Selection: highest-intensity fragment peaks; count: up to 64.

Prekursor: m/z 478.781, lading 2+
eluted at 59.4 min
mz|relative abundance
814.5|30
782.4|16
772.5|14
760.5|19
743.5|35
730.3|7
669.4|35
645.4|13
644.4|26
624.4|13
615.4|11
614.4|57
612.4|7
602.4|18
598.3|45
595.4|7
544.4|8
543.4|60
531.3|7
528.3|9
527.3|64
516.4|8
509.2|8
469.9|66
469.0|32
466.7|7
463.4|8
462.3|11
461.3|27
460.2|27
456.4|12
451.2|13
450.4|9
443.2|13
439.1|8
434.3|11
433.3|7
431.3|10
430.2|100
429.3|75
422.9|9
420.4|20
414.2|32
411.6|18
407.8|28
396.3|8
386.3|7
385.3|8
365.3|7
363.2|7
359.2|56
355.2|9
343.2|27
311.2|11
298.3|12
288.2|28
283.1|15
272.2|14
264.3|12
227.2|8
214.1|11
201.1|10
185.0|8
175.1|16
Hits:
#1 AAAEALAALR: 99%
Modifications: none | Formula: C41H73N13O13 | Explained intensity: 58% | Bonds covered: 8 of 9 | Protein's organism: Myxococcus xanthus | Neutral mass: 955.547 Da | Order not fixed by the main ion series: none
Ions assigned: 430.2: y4 | 469.9: parent-H2O²⁺ | 527.3: b6 | 543.4: y5 | 614.4: y6 | 359.2: y3 | 598.3: b7 | 669.4: b8 | 743.5: y7 | 414.2: b5 | 814.5: y8 | 407.8: y8²⁺ | 288.2: y2 | 343.2: b4 | 175.1: y1 | 782.4: b9 | 272.2: y5²⁺ | 214.1: b3 | 615.4: y6 M+1 | 431.3: y4 M+1 | 528.3: b6 M+1 | 544.4: y5 M+1 | 396.3: b5-H2O | 509.2: b6-H2O | 363.2: y7-H2O²⁺

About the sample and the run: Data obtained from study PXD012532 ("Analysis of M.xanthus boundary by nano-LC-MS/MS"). Taxon: Myxococcus xanthus DK 1622. Sample details: strain: DK1622; material: colony cells from interaction zone; medium: CTT agar (1.5%); pairing: wild type with wild type (non-boundary); genotype: wild type. Peptides were produced with trypsin as the protease. Data were collected with CID fragmentation on LTQ Orbitrap Velos. Expect fragment mass errors of up to 0.5 m/z.